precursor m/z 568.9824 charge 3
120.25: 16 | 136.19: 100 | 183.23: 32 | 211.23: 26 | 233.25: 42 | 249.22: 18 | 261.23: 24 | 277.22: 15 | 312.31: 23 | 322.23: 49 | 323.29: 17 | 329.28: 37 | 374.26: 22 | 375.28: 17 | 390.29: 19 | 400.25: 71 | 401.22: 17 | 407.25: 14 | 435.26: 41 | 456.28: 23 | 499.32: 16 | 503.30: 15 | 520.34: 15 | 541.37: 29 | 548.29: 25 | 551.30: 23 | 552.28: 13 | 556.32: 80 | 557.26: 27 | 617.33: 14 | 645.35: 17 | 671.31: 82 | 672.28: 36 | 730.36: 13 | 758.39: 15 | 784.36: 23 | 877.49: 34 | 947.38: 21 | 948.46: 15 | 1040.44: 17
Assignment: TGYLIPIYLDGVAPGR
Conf.: firm
Could also be: n/a
Modifications: none
Chemical formula: C80H125N19O22
Precursor error: +0.4 ppm
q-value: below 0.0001
Protein match: Uncharacterized protein (SPN3US_0185, G5DES8)
Position in protein: 146-161
Observed mass: 1703.925 Da
Stretches of unproven order: T1-Y3, P14-R16
Ion assignments: 136.19 -> Imm-Y, 322.23 -> b3, 329.28 -> y3, 400.25 -> y4, 401.22 -> y4 13C, 407.25 -> a4, 435.26 -> b4, 499.32 -> y5, 520.34 -> a5, 548.29 -> b5, 556.32 -> y6, 557.26 -> y6 13C, 617.33 -> a6, 645.35 -> b6, 671.31 -> y7, 672.28 -> y7 13C, 758.39 -> b7, 784.36 -> y8, 947.38 -> y9, 948.46 -> y9 13C

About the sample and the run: In terms of species, the sample is from Salmonella phage SPN3US. Experimental condition: material: cells; medium: M9CA medium with glucose. Proteins were proteolysed with trypsin. Data acquired on Orbitrap Fusion Lumos. Fragment masses are of low resolution, good to about 0.5 m/z.